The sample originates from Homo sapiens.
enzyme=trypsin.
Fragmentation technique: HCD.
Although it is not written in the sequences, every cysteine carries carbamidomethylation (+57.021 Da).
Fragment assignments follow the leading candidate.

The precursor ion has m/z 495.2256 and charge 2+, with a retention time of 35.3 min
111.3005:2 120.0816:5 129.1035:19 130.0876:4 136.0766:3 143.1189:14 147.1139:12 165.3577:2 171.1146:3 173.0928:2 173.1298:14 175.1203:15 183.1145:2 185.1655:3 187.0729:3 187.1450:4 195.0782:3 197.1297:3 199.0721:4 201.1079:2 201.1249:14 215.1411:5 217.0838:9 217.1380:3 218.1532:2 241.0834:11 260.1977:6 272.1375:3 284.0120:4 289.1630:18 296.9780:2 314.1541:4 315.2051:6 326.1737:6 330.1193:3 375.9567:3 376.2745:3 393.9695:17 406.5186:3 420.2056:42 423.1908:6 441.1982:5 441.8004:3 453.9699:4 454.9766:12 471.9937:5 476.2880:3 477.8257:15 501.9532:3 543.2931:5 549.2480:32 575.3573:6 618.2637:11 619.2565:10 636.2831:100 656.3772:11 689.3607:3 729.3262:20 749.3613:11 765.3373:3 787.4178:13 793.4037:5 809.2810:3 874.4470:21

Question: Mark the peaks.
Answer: y1 at 175.1203; y2 at 289.1630; y3 at 420.2056; y4 at 549.2480; y5 at 636.2831; y6 at 749.3613; b2 at 241.0834; b4 at 441.1982; y2-NH3 at 272.1375; y5-H2O at 618.2637; y5-NH3 at 619.2565; b4-H2O at 423.1908; a3 at 326.1737; IS-CO internal at 173.1298; IS-H2O internal at 183.1145; SE-H2O internal at 199.0721; IS internal at 201.1249; SE internal at 217.0838

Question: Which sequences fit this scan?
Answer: {"[Gln->pyro-Glu]-QEISEMNR": "99%"}

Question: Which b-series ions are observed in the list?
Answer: b2 and b4.

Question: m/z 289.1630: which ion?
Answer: The annotation at m/z 289.1630 is y2, which stands for the last 2 residues (NR), charge 1+.